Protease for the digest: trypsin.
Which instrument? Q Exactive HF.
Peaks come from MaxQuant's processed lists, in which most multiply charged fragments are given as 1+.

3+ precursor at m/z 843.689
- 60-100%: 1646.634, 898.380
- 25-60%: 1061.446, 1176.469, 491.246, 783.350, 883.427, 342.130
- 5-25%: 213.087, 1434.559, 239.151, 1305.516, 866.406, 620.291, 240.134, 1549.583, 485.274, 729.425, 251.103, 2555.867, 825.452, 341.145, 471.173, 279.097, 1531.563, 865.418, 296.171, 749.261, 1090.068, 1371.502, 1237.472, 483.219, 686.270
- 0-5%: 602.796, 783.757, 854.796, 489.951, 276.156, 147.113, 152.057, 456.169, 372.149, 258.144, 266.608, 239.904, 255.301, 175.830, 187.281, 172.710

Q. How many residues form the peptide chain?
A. It contains 22 residues.

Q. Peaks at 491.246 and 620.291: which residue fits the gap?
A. Delta = 129.045; match: glutamate (E) (residue mass 129.043).

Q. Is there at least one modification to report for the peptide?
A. No reportable modification.

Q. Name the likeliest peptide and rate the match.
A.
1. QKPENAAGSPDEEDYDYESQEK: confident, 99%

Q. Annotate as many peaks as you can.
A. 147.113 y1, 213.087 internal PD, 239.151 b2-H2O, 240.134 b2-NH3, 251.103 internal DY-CO, 258.144 y2-H2O, 276.156 y2, 279.097 internal DY, 341.145 internal PEN, 342.130 internal PDE, 471.173 internal PDEE, 483.219 internal PENAA, 491.246 y4, 620.291 y5, 749.261 internal PDEEDY, 783.350 y6, 865.418 b9-H2O, 866.406 b9-NH3, 883.427 b9, 898.380 y7, 1061.446 y8, 1176.469 y9, 1305.516 y10, 1434.559 y11, 1531.563 y12-H2O, 1549.583 y12, 1646.634 y13